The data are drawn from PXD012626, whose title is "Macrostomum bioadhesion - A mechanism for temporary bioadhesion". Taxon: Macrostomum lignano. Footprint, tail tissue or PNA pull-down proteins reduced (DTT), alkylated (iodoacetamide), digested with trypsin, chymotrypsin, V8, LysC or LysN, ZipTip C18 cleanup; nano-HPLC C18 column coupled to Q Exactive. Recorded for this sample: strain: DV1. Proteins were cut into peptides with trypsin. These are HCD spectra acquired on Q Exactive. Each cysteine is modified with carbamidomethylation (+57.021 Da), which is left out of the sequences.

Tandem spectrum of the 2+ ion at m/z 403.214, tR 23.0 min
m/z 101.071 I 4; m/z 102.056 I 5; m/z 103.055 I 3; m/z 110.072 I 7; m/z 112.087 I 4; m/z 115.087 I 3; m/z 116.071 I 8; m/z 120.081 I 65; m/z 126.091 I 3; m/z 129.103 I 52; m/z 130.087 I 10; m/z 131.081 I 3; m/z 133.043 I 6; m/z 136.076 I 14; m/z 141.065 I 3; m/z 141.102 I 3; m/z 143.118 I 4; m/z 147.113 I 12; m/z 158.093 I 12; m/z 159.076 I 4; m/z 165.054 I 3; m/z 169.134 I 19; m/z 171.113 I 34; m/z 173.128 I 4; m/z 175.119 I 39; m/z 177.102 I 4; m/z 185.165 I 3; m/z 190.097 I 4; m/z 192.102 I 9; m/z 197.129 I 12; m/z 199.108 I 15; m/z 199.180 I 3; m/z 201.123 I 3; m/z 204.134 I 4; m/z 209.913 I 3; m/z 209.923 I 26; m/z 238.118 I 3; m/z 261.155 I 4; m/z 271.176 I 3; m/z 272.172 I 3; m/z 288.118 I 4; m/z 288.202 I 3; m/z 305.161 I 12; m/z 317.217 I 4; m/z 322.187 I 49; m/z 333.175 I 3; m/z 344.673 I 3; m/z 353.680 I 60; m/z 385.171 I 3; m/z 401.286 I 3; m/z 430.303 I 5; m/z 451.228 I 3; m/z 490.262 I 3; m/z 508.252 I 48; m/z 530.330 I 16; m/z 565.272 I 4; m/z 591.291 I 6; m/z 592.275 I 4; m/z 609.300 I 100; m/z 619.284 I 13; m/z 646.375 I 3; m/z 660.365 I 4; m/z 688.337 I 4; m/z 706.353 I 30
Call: VPTGEFR
Posterior probability: 0.99
Modified residues: none; Cleavages seen: 6 of 6
Assigned peaks: y1 175.119, y2 322.187, y3 451.228, y4 508.252, y5 609.300, y6 706.353, y6 2+ 353.680, b2 197.129, y1-NH3 158.093, y2-NH3 305.161, y5-H2O 591.291, y5-NH3 592.275, y6-H2O 688.337, y6-H2O 2+ 344.673, a2 169.134, internal TG-CO 131.081, internal TG-H2O 141.065, internal TG 159.076, internal PT-CO 171.113, internal PT 199.108, internal TGE 288.118, internal PTGE 385.171, immonium E 102.056, immonium R-NH3 112.087, immonium F 120.081